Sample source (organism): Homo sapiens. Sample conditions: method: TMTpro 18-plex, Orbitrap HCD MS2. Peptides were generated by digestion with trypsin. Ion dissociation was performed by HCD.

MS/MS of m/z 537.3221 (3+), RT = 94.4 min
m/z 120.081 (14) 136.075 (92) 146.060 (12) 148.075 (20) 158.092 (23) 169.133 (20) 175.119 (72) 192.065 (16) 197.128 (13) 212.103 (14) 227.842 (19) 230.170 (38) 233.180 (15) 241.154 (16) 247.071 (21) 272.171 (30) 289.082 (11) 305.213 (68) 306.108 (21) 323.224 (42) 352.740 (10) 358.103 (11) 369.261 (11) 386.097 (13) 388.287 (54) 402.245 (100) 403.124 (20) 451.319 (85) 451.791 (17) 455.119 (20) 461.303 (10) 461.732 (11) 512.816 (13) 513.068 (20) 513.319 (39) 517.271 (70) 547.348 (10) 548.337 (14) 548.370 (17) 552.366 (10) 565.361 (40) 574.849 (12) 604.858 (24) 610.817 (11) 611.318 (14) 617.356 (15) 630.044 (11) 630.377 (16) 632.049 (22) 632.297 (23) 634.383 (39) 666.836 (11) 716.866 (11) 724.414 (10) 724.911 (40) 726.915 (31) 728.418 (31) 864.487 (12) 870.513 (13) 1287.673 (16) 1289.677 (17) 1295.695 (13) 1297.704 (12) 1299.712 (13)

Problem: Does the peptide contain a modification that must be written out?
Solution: Yes - a TMTpro tag on the N-terminus, a TMTpro tag on K1 and deamidation on N4.

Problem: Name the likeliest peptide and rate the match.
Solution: (tmtpro)-K(tmtpro)IQN(deam)DAGVR
Assignment confidence: 99%
Competing matches: none

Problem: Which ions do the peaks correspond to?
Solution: 402.25 (y4) | 175.12 (y1) | 517.27 (y5) | 305.21 (tag ion) | 604.86 (b5(2+)) | 632.30 (y6) | 158.09 (y1-NH3) | 369.26 (b1(2+)) | 547.35 (b4(2+))

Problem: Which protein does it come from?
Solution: Far upstream element-binding protein 1 (FUBP1, Q96AE4), residues 300 to 308; the same sequence is also encoded elsewhere (other genes: 2).

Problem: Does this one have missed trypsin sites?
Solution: Cleavage did not occur after K1; the total is 1.

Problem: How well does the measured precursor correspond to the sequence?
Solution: Theory gives m/z 537.3221; the error is then 0.0 ppm.

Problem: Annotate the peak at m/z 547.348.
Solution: The peak at m/z 547.348 is b4(2+): the first 4 residues (KIQN), charge 2+.